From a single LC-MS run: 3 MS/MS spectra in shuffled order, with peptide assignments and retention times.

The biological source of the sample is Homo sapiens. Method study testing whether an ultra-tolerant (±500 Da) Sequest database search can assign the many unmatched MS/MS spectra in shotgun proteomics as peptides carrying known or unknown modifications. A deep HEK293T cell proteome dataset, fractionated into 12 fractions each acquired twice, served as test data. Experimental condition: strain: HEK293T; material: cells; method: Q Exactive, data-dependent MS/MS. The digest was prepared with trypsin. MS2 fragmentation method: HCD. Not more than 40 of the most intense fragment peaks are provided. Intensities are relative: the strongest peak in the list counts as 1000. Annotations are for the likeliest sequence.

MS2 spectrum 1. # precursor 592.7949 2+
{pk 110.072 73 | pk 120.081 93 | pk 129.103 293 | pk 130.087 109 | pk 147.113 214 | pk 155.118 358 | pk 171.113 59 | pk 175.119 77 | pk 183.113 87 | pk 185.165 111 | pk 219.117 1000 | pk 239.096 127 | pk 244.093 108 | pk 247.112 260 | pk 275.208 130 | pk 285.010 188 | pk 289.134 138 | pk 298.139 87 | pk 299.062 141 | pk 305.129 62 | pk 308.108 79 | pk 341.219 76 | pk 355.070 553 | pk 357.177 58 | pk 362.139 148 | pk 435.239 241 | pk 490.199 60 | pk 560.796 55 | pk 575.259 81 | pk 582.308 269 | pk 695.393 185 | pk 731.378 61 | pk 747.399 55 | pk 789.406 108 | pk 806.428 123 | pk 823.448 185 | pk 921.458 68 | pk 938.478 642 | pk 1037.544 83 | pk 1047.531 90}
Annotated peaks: 147.113 y(1), 275.208 y(2), 435.239 y(3), 582.308 y(4), 695.393 y(5), 823.448 y(6), 938.478 y(7), 1037.544 y(8), 247.112 b(2), 362.139 b(3), 490.199 b(4), 129.103 y(1)-H2O, 130.087 y(1)-NH3, 806.428 y(6)-NH3, 921.458 y(7)-NH3, 183.113 b(2)-CH4SO, 298.139 b(3)-CH4SO, 219.117 a(2), 560.796 prec-CH4SO²⁺, 244.093 internal DQ, 289.134 internal C(cam)K, 308.108 internal FC(cam), 357.177 internal DQL, 120.081 imm F
Call: M(ox)VDQLFC(cam)KK
ID confidence: 99%
tR = 73.4 min

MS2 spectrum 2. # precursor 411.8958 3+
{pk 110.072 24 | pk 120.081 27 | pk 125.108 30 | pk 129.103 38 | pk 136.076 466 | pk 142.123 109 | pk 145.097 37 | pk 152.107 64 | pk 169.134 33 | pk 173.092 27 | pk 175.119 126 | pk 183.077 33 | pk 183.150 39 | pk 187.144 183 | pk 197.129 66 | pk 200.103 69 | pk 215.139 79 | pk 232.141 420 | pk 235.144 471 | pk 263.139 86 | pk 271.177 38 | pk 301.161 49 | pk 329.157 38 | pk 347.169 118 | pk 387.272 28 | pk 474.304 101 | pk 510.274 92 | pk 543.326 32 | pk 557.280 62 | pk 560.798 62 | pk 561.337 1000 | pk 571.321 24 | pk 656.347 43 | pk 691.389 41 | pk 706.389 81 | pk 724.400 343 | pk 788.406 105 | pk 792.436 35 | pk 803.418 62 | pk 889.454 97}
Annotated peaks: 175.119 y(1), 232.141 y(2), 347.169 y(3), 510.274 y(9)²⁺, 560.798 y(10)²⁺, 215.139 b(2), 329.157 y(3)-H2O, 557.280 y(5)-NH3, 656.347 y(6)-NH3, 803.418 y(7)-NH3, 197.129 b(2)-H2O, 187.144 a(2), 120.081 imm F
Call: LTAQFVARN(deam)GR
ID confidence: 99%
tR = 65.6 min

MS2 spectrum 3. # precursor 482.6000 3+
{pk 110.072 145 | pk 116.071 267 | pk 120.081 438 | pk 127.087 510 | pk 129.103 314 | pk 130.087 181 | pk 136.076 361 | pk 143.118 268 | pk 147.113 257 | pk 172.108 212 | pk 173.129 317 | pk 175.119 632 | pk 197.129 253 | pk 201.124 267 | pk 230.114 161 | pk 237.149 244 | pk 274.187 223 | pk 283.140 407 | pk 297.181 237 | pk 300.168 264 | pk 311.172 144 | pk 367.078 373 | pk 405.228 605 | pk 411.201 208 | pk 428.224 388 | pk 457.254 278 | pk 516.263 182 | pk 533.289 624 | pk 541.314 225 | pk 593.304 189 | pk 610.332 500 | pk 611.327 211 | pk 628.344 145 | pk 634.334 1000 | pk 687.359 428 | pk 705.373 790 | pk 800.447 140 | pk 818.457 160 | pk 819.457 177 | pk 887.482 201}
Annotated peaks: 175.119 y(1), 274.187 y(2), 405.228 y(3), 533.289 y(4), 634.334 y(5), 705.373 y(6), 818.457 y(7), 172.108 b(1), 300.168 b(2), 428.224 b(3), 541.314 b(4), 628.344 b(5), 457.254 b(8)²⁺, 516.263 y(4)-NH3, 687.359 y(6)-H2O, 800.447 y(7)-H2O, 887.482 y(8)-H2O, 283.140 b(2)-NH3, 411.201 b(3)-NH3, 610.332 b(5)-H2O, 173.129 internal IS-CO, 201.124 internal IS, 230.114 internal TQ
Call: (carb)-KQQISLATQMVR
ID confidence: 90%
tR = 124.8 min